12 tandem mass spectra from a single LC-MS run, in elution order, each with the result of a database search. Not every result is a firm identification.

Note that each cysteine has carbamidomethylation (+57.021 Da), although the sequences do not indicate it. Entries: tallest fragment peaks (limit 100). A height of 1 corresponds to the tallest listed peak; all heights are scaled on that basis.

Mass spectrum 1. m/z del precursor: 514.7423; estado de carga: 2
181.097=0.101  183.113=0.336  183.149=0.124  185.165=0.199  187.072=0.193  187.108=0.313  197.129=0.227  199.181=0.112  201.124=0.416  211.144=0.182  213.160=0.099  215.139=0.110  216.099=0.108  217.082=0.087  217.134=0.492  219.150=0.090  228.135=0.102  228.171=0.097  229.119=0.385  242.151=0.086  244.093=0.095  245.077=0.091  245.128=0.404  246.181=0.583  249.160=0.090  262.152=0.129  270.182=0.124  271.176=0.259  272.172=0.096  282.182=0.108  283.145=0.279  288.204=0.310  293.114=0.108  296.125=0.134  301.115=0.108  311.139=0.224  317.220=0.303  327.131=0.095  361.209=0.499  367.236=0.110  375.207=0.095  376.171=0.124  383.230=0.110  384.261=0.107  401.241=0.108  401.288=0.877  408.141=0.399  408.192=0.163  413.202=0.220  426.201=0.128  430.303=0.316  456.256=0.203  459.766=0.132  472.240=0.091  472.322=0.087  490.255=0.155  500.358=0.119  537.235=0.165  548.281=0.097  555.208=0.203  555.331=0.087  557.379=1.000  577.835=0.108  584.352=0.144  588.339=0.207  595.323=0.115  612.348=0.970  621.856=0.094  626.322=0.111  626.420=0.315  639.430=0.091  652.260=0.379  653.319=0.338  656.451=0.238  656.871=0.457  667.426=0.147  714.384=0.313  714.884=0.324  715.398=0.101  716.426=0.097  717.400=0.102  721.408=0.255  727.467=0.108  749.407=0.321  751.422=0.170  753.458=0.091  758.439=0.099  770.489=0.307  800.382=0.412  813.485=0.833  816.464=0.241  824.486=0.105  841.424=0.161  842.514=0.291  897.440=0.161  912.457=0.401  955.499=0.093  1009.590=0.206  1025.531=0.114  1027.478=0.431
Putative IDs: {"MPFYEDVK": "90%"}
Modified residues: none; Chemical formula: C48H69N9O14S; Explained intensity: 11%; Bonds covered: 6 of 7; Measured neutral mass: 1027.470 Da; Order not fixed by the main ion series: V7-K8
What each peak is: y2 = 246.181 | y3 = 361.209 | y4 = 490.255 | y5 = 653.319 | y6 = 800.382 | y7 = 897.440 | b3 = 376.171 | y2-18 = 228.171 | y4-18 = 472.240

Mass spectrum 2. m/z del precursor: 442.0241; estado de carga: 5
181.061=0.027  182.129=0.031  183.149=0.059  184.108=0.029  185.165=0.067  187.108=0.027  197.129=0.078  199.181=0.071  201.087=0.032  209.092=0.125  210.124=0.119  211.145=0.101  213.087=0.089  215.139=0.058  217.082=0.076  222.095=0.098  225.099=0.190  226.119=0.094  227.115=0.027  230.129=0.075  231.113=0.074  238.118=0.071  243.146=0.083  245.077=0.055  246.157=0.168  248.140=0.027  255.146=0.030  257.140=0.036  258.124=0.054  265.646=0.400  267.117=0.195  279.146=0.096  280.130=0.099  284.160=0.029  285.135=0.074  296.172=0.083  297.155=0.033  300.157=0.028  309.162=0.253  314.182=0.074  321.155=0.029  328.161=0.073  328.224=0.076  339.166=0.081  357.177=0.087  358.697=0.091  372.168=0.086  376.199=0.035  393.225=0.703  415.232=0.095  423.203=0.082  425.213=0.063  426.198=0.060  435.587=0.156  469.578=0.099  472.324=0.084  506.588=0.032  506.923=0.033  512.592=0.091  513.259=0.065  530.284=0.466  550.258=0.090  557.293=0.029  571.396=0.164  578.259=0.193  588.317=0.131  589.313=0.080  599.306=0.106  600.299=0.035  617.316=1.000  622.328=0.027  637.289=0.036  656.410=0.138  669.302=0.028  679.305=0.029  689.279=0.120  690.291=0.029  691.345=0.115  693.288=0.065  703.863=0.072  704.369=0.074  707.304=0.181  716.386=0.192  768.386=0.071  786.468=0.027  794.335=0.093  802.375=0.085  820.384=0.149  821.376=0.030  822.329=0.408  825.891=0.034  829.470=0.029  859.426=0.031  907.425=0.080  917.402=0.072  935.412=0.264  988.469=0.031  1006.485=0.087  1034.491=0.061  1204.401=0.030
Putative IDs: {"NKAELDEYREELVSHFAR": "99%"}
Modified residues: none; Chemical formula: C96H148N28O32; Explained intensity: 50%; Bonds covered: 12 of 17; Measured neutral mass: 2205.084 Da; Order not fixed by the main ion series: N1-K2, E4-L5, R9-E11, A17-R18
What each peak is: y2 = 246.157 | y3 = 393.225 | y4 = 530.284 | y4(2+) = 265.646 | y5 = 617.316 | y5(2+) = 309.162 | y6 = 716.386 | y6(2+) = 358.697 | y7 = 829.470 | y10(2+) = 622.328 | y11(2+) = 703.863 | y11(3+) = 469.578 | y12(2+) = 768.386 | y12(3+) = 512.592 | y13(2+) = 825.891 | b2 = 243.146 | b3 = 314.182 | y3-17 = 376.199 | y4-17 = 513.259 | y5-18 = 599.306 | y5-18(2+) = 300.157 | b2-17 = 226.119 | b3-18 = 296.172 | b3-17 = 297.155 | b4-18 = 425.213 | b4-17 = 426.198 | int VS = 187.108 | int AE = 201.087 | int DE-28 = 217.082 | int SH = 225.099 | int DE = 245.077 | int HF-28 = 257.140 | int HF = 285.135 | int SHF = 372.168 | int EYRE = 578.259 | y11(2+)+i = 704.369

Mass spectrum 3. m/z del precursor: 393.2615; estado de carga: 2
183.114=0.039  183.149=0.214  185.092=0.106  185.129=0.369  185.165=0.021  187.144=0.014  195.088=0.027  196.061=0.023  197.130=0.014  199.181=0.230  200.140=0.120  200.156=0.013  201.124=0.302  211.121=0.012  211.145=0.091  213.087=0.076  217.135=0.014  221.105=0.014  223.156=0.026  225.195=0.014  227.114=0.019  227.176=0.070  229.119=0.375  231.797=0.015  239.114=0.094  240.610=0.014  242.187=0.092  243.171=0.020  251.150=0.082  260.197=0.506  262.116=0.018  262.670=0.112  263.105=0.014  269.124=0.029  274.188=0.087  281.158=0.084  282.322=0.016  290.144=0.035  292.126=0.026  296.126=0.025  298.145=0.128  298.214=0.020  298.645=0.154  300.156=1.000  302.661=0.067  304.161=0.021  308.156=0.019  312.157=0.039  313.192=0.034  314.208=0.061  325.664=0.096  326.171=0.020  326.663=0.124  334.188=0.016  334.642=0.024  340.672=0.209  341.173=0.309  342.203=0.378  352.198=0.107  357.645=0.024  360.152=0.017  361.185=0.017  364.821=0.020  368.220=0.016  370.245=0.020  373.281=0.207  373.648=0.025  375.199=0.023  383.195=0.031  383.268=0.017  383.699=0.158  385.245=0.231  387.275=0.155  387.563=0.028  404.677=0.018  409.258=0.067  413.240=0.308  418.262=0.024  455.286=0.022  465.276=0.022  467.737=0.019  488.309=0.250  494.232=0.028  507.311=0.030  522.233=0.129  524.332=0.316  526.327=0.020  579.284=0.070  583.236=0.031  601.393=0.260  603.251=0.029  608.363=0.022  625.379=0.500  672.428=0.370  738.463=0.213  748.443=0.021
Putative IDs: {"IAIDILK": "99%"}
Modified residues: none; Chemical formula: C37H68N8O10; Explained intensity: 40%; Bonds covered: 5 of 6; Measured neutral mass: 784.508 Da; Order not fixed by the main ion series: L6-K7
What each peak is: y2 = 260.197 | y3 = 373.281 | y4 = 488.309 | y5 = 601.393 | y6 = 672.428 | b2 = 185.129 | b3 = 298.214 | b4 = 413.240 | b5 = 526.327 | y2-18 = 242.187 | y2-17 = 243.171 | a4 = 385.245 | int AID = 300.156 | int IDI = 342.203 | int IDIL = 455.286

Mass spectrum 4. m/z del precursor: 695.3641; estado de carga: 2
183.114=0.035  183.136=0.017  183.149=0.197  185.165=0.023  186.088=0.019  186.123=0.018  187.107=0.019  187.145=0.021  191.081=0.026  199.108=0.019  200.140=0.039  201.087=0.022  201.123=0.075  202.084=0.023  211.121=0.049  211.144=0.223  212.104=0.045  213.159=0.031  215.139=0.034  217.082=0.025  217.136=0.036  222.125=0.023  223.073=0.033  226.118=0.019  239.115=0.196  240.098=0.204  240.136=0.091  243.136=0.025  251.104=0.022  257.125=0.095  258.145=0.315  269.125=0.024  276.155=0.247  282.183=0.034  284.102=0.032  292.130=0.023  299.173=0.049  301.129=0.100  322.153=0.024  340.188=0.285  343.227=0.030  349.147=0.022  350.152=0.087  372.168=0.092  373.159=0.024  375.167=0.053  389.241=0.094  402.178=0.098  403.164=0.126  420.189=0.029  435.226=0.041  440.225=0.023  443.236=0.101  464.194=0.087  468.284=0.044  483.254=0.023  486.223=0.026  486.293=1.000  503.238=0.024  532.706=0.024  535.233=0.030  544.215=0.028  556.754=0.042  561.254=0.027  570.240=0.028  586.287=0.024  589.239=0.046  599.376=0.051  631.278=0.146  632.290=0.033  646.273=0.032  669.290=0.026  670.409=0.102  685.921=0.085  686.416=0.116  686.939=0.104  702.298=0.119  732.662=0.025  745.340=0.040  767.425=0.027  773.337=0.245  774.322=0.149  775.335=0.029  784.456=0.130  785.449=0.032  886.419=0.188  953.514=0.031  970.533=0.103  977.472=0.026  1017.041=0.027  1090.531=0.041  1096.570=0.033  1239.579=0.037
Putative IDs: {"QQYWNALPLEK": "99%"}
Modified residues: none; Chemical formula: C65H96N16O18; Explained intensity: 70%; Bonds covered: 8 of 10; Measured neutral mass: 1388.714 Da; Order not fixed by the main ion series: E10-K11
What each peak is: y2 = 276.155 | y3 = 389.241 | y4 = 486.293 | y5 = 599.376 | y6 = 670.409 | y7 = 784.456 | y8 = 970.533 | b2 = 257.125 | b3 = 420.189 | y2-18 = 258.145 | y4-18 = 468.284 | y7-17 = 767.425 | y8-17 = 953.514 | b2-18 = 239.115 | b2-17 = 240.098 | b3-18 = 402.178 | b3-17 = 403.164 | b4-17 = 589.239 | b5-18 = 702.298 | b6-18 = 773.337 | b6-17 = 774.322 | b7-18 = 886.419 | b9-18 = 1096.570 | int LP-28 = 183.149 | int NA = 186.088 | int LP = 211.144 | int LE-28 = 215.139 | int LE = 243.136 | int ALP = 282.183 | int QY = 292.130 | int NAL = 299.173 | int WN = 301.129 | int YW-28 = 322.153 | int PLE = 340.188 | int YW = 350.152 | int WNA = 372.168 | int YWN = 464.194 | int YWNA = 535.233

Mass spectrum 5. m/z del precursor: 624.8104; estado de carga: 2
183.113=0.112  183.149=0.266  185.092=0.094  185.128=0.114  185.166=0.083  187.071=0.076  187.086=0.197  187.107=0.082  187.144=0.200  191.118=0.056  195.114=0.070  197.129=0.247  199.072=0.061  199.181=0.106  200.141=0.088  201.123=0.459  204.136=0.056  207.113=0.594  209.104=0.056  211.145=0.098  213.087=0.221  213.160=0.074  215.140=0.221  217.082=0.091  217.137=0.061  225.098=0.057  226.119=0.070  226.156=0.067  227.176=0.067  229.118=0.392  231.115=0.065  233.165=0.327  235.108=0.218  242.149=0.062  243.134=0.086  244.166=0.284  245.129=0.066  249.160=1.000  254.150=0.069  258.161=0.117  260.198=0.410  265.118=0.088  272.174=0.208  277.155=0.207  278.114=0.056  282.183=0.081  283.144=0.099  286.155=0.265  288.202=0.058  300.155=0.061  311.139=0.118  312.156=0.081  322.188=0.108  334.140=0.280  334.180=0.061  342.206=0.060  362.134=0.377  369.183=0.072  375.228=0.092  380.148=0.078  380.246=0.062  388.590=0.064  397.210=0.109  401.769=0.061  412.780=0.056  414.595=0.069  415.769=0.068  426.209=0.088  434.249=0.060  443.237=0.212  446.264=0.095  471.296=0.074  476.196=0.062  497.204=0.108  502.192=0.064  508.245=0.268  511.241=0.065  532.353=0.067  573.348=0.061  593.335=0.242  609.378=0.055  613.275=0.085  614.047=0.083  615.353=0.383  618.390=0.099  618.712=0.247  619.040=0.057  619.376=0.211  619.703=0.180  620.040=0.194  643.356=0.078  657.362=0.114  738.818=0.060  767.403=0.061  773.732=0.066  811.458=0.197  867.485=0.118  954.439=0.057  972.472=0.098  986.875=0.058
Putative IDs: {"YLDTYFADLK": "98%"}
Modified residues: none; Chemical formula: C60H85N11O18; Explained intensity: 15%; Bonds covered: 5 of 9; Measured neutral mass: 1247.606 Da; Order not fixed by the main ion series: Y1-L2, D3-Y5, L9-K10
What each peak is: y2 = 260.198 | y3 = 375.228 | y4 = 446.264 | y5 = 593.335 | y8 = 972.472 | b2 = 277.155 | a2 = 249.160

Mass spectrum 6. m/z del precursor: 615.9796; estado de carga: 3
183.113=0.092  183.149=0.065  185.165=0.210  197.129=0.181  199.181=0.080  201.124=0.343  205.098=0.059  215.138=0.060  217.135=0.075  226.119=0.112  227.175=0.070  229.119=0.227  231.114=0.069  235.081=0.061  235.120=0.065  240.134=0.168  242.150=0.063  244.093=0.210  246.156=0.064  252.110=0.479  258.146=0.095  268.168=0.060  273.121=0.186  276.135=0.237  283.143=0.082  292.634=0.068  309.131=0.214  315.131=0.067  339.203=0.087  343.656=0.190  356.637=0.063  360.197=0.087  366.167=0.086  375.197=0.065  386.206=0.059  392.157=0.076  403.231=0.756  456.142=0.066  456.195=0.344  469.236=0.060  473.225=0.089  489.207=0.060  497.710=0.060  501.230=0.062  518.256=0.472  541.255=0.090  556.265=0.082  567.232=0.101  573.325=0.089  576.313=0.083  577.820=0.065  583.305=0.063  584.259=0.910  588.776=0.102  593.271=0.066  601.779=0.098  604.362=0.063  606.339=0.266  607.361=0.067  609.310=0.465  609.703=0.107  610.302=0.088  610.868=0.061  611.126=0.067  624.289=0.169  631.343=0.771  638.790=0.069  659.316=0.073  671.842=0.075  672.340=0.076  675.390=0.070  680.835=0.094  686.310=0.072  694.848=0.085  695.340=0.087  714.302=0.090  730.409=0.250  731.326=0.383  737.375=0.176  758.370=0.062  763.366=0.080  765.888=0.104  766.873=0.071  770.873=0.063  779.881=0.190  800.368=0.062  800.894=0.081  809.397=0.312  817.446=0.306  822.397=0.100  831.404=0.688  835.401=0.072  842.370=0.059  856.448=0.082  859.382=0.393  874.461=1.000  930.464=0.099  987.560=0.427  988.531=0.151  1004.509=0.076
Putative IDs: {"NHGFQFQLGSVIDIDR": "99%"}
Modified residues: none; Chemical formula: C82H124N24O25; Explained intensity: 54%; Bonds covered: 12 of 15; Measured neutral mass: 1844.917 Da; Order not fixed by the main ion series: N1-H2, I14-R16
What each peak is: y3 = 403.231 | y4 = 518.256 | y5 = 631.343 | y6 = 730.409 | y7 = 817.446 | y8 = 874.461 | y9 = 987.560 | b2 = 252.110 | b3 = 309.131 | b4 = 456.195 | b5 = 584.259 | b5(2+) = 292.634 | b6 = 731.326 | b6(2+) = 366.167 | b7 = 859.382 | y2-17 = 273.121 | y3-17 = 386.206 | y4-17 = 501.230 | y8-18 = 856.448 | b2-17 = 235.081 | b5-17 = 567.232 | b6-17 = 714.302 | b7-17 = 842.370 | a5 = 556.265 | precursor-17(3+) = 610.302 | int ID-28 = 201.124 | int GF = 205.098 | int ID = 229.119 | int LGS-18 = 240.134 | int QL = 242.150 | int LGS = 258.146 | int FQ = 276.135

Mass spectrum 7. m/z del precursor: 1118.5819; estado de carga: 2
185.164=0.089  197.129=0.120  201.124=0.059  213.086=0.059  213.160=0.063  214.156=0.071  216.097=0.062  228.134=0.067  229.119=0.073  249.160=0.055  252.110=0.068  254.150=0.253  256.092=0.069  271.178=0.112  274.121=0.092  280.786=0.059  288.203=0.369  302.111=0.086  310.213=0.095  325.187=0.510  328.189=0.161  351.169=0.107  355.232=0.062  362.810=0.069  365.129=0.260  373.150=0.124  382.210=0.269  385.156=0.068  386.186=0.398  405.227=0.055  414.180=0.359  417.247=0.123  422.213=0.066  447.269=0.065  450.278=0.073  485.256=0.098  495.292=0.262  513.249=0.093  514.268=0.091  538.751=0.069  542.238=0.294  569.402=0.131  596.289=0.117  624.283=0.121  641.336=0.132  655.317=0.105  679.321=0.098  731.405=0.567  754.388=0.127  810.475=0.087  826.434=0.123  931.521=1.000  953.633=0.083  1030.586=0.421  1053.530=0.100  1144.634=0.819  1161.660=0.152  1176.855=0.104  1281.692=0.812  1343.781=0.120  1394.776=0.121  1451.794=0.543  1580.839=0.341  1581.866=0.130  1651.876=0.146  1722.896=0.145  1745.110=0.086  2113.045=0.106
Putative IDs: {"VLDWAAEGLHNVSISQVELR": "90%"}
Modified residues: none; Chemical formula: C99H158N28O31; Explained intensity: 53%; Bonds covered: 14 of 19; Measured neutral mass: 2235.149 Da; Order not fixed by the main ion series: V1-L2, S13-I14, S15-V17, L19-R20
What each peak is: y2 = 288.203 | y3 = 417.247 | y6 = 731.405 | y8 = 931.521 | y9 = 1030.586 | y10 = 1144.634 | y11 = 1281.692 | y12 = 1394.776 | y13 = 1451.794 | y14 = 1580.839 | y15 = 1651.876 | y15(2+) = 826.434 | b2 = 213.160 | b3 = 328.189 | b4 = 514.268 | y2-17 = 271.178 | a2 = 185.164 | int SI = 201.124 | int SQ = 216.097 | int QV = 228.134 | int LD = 229.119 | int HN = 252.110 | int DW-28 = 274.121 | int DW = 302.111 | int DWA = 373.150 | int GLHN = 422.213

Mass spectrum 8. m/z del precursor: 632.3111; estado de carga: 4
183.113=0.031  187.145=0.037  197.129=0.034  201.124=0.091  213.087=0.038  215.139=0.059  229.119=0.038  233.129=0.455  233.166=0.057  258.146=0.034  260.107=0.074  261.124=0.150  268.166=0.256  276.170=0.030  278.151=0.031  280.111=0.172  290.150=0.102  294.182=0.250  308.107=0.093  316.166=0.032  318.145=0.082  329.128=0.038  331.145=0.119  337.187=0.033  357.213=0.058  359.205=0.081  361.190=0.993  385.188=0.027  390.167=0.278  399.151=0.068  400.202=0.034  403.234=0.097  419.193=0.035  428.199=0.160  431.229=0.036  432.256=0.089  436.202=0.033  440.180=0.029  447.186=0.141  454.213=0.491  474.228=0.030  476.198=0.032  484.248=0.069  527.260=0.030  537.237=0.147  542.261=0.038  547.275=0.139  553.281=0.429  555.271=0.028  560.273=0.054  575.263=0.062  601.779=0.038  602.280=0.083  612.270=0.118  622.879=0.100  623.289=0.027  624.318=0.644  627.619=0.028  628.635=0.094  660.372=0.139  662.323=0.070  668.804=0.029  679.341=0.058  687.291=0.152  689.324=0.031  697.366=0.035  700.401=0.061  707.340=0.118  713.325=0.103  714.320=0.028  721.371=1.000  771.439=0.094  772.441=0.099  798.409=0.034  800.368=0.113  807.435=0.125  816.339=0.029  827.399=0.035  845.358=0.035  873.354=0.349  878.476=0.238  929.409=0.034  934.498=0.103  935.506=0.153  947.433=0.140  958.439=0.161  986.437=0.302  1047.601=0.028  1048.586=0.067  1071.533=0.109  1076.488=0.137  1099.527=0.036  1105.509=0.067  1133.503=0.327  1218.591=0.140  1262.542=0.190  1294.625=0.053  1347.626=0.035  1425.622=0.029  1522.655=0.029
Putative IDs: {"LGPYEFICTGRPDEGIPAVCFK": "90%"}
Modified residues: only the fixed ones; Chemical formula: C114H172N28O33S2; Explained intensity: 46%; Bonds covered: 10 of 21; Measured neutral mass: 2525.215 Da; Order not fixed by the main ion series: L1-P3, I7-R11, P12-I16, F21-K22
What each peak is: y2 = 294.182 | y3 = 454.213 | y4 = 553.281 | y5 = 624.318 | y6 = 721.371 | y6(2+) = 361.190 | b3 = 268.166 | b4 = 431.229 | b5 = 560.273 | b6 = 707.340 | b11 = 1294.625 | y2-18 = 276.170 | y3-18 = 436.202 | b5-18 = 542.261 | b6-18 = 689.324 | a4 = 403.234 | int GPY = 318.145 | int AVC = 331.145 | int PYE = 390.167 | int PDEG = 399.151 | int PAVC = 428.199 | int YEF = 440.180 | int GPYE = 447.186 | int PYEF = 537.237 | int PAVCF = 575.263

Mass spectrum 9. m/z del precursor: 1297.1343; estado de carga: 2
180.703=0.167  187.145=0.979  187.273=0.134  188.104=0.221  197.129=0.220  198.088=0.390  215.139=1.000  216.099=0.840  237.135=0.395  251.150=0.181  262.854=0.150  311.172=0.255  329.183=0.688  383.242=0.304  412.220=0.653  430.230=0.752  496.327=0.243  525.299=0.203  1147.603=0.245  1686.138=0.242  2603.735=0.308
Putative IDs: {"TINTLNDTGSMEAVCFLTELHVK": "60%"}
Measured neutral mass: 2592.254 Da
What each peak is: y3 = 383.242 | y4 = 496.327 | b2 = 215.139 | b3 = 329.183 | b4 = 430.230 | b2-18 = 197.129 | b3-18 = 311.172 | b4-18 = 412.220 | b5-18 = 525.299 | a2 = 187.145 | int NT-28 = 188.104 | int NT-18 = 198.088 | int NT = 216.099 | int HV = 237.135 | int LH = 251.150

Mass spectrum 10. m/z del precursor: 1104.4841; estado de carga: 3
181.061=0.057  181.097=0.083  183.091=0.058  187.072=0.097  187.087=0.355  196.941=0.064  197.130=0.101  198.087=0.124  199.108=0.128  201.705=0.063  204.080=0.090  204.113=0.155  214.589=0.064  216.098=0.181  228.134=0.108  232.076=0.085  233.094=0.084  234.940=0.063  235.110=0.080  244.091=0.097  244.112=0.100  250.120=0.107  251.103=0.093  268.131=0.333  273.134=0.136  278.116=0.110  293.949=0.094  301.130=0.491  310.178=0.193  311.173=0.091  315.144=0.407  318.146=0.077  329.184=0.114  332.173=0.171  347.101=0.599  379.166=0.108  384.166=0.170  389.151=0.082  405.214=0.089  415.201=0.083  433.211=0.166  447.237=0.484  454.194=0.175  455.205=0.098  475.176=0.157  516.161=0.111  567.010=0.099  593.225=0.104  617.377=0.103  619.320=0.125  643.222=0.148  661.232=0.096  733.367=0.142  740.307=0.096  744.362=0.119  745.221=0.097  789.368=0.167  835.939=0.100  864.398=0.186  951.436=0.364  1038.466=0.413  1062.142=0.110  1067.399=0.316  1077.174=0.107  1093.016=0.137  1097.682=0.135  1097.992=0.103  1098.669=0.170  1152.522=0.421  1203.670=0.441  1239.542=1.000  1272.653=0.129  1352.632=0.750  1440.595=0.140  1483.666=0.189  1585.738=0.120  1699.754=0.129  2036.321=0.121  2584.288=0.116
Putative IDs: {"AGWCADYNEPTSFLNTMLSNSSMNTAHYK with an M+1 precursor": "90%"}
Modified residues: only the fixed ones; Chemical formula: C142H208N38O48S3; Explained intensity: 46%; Bonds covered: 15 of 28; Measured neutral mass: 3310.430 Da (M+1 peak); Order not fixed by the main ion series: A1-W3, A5-D6, Y7-E9, P10-T16, T25-A26, Y28-K29
What each peak is: y2 = 310.178 | y3 = 447.237 | y5 = 619.320 | y6 = 733.367 | y7 = 864.398 | y8 = 951.436 | y9 = 1038.466 | y10 = 1152.522 | y11 = 1239.542 | y12 = 1352.632 | y13 = 1483.666 | b3 = 315.144 | b4 = 475.176 | b6 = 661.232 | b9 = 1067.399 | b6-18 = 643.222 | int LNT-18 = 311.173 | int LNT = 329.184 | int CAD = 347.101 | int PTSF = 433.211

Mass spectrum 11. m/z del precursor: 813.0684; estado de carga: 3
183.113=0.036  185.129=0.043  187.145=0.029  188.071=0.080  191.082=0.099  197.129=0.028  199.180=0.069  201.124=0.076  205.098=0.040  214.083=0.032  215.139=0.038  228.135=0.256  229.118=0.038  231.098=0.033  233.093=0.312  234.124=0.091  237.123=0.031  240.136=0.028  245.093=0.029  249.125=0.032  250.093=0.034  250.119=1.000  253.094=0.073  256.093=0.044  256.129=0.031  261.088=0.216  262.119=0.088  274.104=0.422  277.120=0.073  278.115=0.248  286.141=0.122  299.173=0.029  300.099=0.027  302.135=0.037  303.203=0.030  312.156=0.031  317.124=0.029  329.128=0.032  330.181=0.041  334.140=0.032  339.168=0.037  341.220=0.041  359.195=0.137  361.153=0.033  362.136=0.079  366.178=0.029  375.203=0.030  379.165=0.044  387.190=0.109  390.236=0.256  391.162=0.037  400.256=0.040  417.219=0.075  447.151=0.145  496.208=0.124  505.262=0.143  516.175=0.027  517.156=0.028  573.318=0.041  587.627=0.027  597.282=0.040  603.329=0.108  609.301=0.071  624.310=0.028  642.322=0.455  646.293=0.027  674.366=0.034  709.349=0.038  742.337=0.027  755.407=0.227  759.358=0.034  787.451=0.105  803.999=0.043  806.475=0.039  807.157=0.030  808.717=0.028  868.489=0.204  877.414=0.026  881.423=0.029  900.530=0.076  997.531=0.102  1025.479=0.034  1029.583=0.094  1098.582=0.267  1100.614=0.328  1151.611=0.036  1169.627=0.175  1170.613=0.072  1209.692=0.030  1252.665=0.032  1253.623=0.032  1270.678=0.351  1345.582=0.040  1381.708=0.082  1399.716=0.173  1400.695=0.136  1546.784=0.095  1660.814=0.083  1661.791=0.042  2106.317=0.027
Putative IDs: {"NYTGDILNFETATELLHDSGVK": "99%"}
Modified residues: none; Chemical formula: C107H165N27O38; Explained intensity: 64%; Bonds covered: 15 of 21; Measured neutral mass: 2436.183 Da; Order not fixed by the main ion series: N1-Y2, G4-L7, G20-K22
What each peak is: y3 = 303.203 | y4 = 390.236 | y5 = 505.262 | y6 = 642.322 | y7 = 755.407 | y8 = 868.489 | y9 = 997.531 | y10 = 1098.582 | y11 = 1169.627 | y12 = 1270.678 | y13 = 1399.716 | y14 = 1546.784 | y15 = 1660.814 | b2 = 278.115 | b3 = 379.165 | y6-18 = 624.310 | y11-18 = 1151.611 | y12-18 = 1252.665 | y12-17 = 1253.623 | y13-18 = 1381.708 | b2-17 = 261.088 | b3-18 = 361.153 | b3-17 = 362.136 | b6-18 = 646.293 | b7-18 = 759.358 | a2 = 250.119 | int DI-28 = 201.124 | int LN = 228.135 | int DI = 229.118 | int ET = 231.098 | int NF-28 = 234.124 | int FE-28 = 249.125 | int HD = 253.094 | int TGD-18 = 256.093 | int NF = 262.119 | int TGD = 274.104 | int FE = 277.120 | int GDI = 286.141 | int ETA = 302.135 | int ILN = 341.220 | int LHD = 366.178 | int LNF = 375.203 | int TGDI = 387.190 | int NFE = 391.162

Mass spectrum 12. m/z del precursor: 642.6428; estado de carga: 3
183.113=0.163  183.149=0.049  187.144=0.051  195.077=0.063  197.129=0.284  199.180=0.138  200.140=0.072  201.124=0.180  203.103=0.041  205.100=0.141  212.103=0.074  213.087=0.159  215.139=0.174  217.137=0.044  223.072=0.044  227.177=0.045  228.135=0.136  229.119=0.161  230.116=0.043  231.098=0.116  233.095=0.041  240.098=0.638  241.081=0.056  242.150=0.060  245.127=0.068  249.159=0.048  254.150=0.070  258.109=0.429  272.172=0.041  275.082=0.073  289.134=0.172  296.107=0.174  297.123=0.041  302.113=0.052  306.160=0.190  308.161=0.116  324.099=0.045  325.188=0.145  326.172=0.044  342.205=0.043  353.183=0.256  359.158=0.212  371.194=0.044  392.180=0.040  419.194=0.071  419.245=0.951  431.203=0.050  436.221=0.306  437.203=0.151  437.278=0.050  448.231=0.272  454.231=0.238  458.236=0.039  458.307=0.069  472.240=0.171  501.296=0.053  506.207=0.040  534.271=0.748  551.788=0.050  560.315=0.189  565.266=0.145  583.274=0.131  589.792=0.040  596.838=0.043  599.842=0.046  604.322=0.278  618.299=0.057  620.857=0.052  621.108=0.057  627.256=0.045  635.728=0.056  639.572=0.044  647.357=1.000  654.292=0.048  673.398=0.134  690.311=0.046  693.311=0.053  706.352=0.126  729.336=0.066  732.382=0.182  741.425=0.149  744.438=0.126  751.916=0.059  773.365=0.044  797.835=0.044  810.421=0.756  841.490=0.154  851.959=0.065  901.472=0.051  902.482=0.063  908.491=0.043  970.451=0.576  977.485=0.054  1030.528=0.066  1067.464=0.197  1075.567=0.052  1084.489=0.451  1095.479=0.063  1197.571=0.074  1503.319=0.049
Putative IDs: {"EQLTEQLNCYLDLMR": "99%"}
Modified residues: only the fixed ones; Chemical formula: C81H132N22O28S2; Explained intensity: 63%; Bonds covered: 11 of 14; Measured neutral mass: 1924.907 Da; Order not fixed by the main ion series: E1-Q2, E5-Q6, M14-R15
What each peak is: y2 = 306.160 | y3 = 419.245 | y4 = 534.271 | y5 = 647.357 | y6 = 810.421 | y7 = 970.451 | y8 = 1084.489 | y9 = 1197.571 | b2 = 258.109 | b3 = 371.194 | b4 = 472.240 | b6 = 729.336 | y2-17 = 289.134 | y8-17 = 1067.464 | b2-18 = 240.098 | b2-17 = 241.081 | b3-18 = 353.183 | b4-18 = 454.231 | b5-18 = 583.274 | a2 = 230.116 | int LT-28 = 187.144 | int LT-18 = 197.129 | int LN-28 = 200.140 | int LD-28 = 201.124 | int TE-28 = 203.103 | int TE-18 = 213.087 | int LT = 215.139 | int LN = 228.135 | int LD = 229.119 | int TE = 231.098 | int QL = 242.150 | int NC = 275.082 | int CY-28 = 296.107 | int CY = 324.099 | int LDL = 342.205 | int TEQ = 359.158 | int YLD = 392.180

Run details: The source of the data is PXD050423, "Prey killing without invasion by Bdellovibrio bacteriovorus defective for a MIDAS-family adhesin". Sample conditions: organism: Escherichia coli prey with Bdellovibrio bacteriovorus predator; strain: B. bacteriovorus HD100 Δbd0875 on E. coli S17-1; material: empty bdelloplasts enriched by Percoll gradient; genotype: predator deletion of bd0875 (MIDAS adhesin). Proteolytic enzyme: trypsin. Instrument: Q Exactive; fragmentation: HCD.